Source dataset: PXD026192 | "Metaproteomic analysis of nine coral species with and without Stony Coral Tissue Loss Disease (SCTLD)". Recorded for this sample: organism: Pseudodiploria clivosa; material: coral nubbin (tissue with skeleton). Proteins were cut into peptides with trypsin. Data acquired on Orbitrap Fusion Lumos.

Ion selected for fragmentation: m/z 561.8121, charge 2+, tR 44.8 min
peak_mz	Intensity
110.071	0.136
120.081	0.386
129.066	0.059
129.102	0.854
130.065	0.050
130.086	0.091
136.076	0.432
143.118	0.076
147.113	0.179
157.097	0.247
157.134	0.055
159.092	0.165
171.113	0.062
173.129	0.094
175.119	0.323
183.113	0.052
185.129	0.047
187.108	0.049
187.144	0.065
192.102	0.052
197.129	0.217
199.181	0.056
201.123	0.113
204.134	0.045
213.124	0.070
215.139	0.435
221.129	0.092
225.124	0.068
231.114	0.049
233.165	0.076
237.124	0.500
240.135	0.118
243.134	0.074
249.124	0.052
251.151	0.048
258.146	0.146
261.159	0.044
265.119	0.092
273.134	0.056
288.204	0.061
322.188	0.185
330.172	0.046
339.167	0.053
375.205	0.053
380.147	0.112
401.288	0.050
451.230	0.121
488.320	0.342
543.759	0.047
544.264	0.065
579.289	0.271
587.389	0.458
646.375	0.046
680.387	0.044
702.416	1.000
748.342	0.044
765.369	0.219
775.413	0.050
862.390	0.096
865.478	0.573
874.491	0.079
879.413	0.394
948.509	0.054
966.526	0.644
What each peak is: 175.12 = y1+ +R, 288.20 = y2+ +L, 401.29 = y3+ +L, 488.32 = y4+ +S, 587.39 = y5+ +V, 702.42 = y6+ +N(+0.98), 865.48 = y7+ +Y, 966.53 = y8+ +T, 157.10 = b2+ +GV, 258.15 = b3+ +T, 948.51 = b9+, 240.14 = b3-H2O+, 129.10 = a2+, 173.13 = internal-VT-CO, 183.11 = internal-VT-H2O, 187.11 = internal-VS, 201.12 = internal-VT, 237.12 = internal-TY-CO, 265.12 = internal-TY, 380.15 = internal-TYN(+0.98), 136.08 = Y immonium
Proposed peptide: GVTYN(+0.98)VSLLR - confident
Molecular formula: C50H83N13O16 | Calculated mass: 1121.6081 Da | Error: +1.4 ppm | Share of listed intensity explained: 58% | Backbone bonds with an ion: 8 of 9 | Measured neutral mass: 1121.610 Da | Order not shown by the fragments: G1-V2